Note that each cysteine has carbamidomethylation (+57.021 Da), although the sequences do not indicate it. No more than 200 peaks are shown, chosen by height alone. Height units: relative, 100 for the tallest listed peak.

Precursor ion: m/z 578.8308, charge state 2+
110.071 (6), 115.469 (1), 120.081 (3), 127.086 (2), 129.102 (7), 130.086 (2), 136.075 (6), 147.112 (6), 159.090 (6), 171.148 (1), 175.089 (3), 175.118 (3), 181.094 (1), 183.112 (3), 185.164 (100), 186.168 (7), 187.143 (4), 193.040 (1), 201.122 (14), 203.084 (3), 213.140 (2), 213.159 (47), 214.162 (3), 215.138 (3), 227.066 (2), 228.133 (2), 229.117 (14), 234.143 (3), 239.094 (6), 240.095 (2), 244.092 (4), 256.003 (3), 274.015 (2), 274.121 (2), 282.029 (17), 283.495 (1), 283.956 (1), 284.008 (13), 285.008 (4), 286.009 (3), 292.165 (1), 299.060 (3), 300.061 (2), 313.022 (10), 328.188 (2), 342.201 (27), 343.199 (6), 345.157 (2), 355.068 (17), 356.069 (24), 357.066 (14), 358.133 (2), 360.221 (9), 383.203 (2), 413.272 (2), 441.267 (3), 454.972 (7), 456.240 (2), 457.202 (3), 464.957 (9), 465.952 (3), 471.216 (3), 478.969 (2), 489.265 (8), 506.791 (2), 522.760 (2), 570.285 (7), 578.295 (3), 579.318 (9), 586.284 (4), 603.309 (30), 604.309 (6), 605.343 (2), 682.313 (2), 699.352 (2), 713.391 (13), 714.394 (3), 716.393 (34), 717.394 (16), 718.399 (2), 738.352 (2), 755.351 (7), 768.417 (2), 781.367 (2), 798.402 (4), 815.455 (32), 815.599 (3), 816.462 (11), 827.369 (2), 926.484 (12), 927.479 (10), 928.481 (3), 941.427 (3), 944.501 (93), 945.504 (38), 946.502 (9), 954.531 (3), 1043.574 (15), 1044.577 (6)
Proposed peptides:
* IVEVINENVK | firm, 99%
Elemental formula: C51H89N13O17; Precursor mass error: -2.5 ppm; Backbone bonds with an ion: 8 of 9; Source protein: Interleukin-1 receptor type 1 (IL1R1, P14778); Precursor neutral mass: 1155.647 Da
Annotated peaks: 185.164 = a2 | 944.501 = y8 | 213.159 = b2 | 945.504 = y8 13C | 716.393 = y6 | 815.455 = y7 | 603.309 = y5 | 342.201 = b3 | 717.394 = y6 13C | 1043.574 = y9 | 229.117 = int VE | 201.122 = int VE-CO | 926.484 = y8-H2O | 816.462 = y7 13C | 927.479 = y8-H2O 13C | 946.502 = y8 13C2 | 360.221 = y3 | 489.265 = y4 | 129.102 = y1-H2O | 186.168 = a2 13C | 343.199 = y3-NH3 | 1044.577 = y9 13C | 604.309 = y5 13C | 147.112 = y1 | 586.284 = y5-NH3 | 244.092 = int NE | 471.216 = int INEN | 214.162 = b2 13C | 441.267 = b4 | 928.481 = y8-H2O 13C2 | 457.202 = int NENV | 328.188 = int VEV | 358.133 = int NEN | 228.133 = int IN | 699.352 = y6-NH3 | 718.399 = y6 13C2 | 130.086 = y1-NH3 | 456.240 = int EVIN | 413.272 = a4

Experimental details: Sample origin: Homo sapiens. The method of fragmentation was HCD.